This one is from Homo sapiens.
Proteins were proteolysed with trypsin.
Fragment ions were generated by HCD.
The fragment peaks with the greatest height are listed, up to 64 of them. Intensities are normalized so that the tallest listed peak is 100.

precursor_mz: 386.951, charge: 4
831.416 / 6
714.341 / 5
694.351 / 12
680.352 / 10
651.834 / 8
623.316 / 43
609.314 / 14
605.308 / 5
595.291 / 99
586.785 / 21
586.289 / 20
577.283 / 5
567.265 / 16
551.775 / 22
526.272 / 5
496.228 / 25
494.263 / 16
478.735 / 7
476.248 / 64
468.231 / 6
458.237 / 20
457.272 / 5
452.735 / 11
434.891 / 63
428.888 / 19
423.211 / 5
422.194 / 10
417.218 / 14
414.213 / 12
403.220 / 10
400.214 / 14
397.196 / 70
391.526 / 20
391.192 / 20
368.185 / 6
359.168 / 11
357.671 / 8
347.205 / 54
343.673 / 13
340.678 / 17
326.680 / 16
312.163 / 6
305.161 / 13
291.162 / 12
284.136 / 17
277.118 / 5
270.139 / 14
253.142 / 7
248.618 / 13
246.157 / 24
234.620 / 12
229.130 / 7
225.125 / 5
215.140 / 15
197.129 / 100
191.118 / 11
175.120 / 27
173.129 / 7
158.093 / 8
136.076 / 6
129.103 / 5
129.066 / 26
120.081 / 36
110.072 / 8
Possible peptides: {"EILSDRHAFETAR": "almost certain, 99%"}
Modifications: none
Molecular formula: C66H105N21O22
Protein match: Serine/threonine-protein phosphatase 1 regulatory subunit 10 (PPP1R10, Q96QC0)
Protein's organism: Homo sapiens
Annotated peaks: [(175.120, "y1"), (246.157, "y2"), (347.205, "y3"), (476.248, "y4"), (623.316, "y5"), (312.163, "y5++"), (694.351, "y6"), (831.416, "y7"), (494.263, "y8++"), (551.775, "y9++"), (368.185, "y9+++"), (595.291, "y10++"), (397.196, "y10+++"), (651.834, "y11++"), (434.891, "y11+++"), (158.093, "y1-NH3"), (229.130, "y2-NH3"), (458.237, "y4-H2O"), (605.308, "y5-H2O"), (586.289, "y10-H2O++"), (225.125, "b2-H2O"), (417.218, "b7-H2O++"), (452.735, "b8-H2O++"), (526.272, "b9-H2O++"), (215.140, "a2"), (277.118, "int FE"), (359.168, "int SDR"), (496.228, "int SDRH"), (110.072, "imm(H)"), (120.081, "imm(F)"), (586.785, "y10-H2O++ isotope")]